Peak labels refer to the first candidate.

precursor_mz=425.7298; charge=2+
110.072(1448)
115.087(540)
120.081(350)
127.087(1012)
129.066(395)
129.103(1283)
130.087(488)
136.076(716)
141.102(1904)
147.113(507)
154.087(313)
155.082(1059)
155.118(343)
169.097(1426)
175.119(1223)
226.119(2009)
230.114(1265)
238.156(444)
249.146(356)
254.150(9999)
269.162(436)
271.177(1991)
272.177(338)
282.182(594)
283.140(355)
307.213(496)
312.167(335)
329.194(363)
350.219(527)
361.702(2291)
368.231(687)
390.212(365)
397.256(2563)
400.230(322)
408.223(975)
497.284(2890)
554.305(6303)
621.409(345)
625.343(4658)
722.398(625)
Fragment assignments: 175.119 y1 +R, 554.305 y4 +HLE, 625.343 y5 +A, 722.398 y6 +P, 361.702 y6++, 226.119 b2 +QP, 269.162 a3, 110.072 imm. H
Matches:
* QPAHLER (90%)
Modified residues: none
Precursor mass error: -0.8 ppm
Protein: BBSome complex member BBS7 (BBS7, Q8IWZ6)
Protein positions: 663-669
Protein's organism: Homo sapiens
Observed mass: 849.445 Da

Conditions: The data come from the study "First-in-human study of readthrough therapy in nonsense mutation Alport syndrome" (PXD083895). Sample source (organism): Homo sapiens. Recorded for this sample: material: laser-microdissected glomeruli from FFPE kidney biopsy. Protein digestion was performed with trypsin. For these measurements the instrument was Orbitrap Fusion Lumos and fragmentation was done by HCD.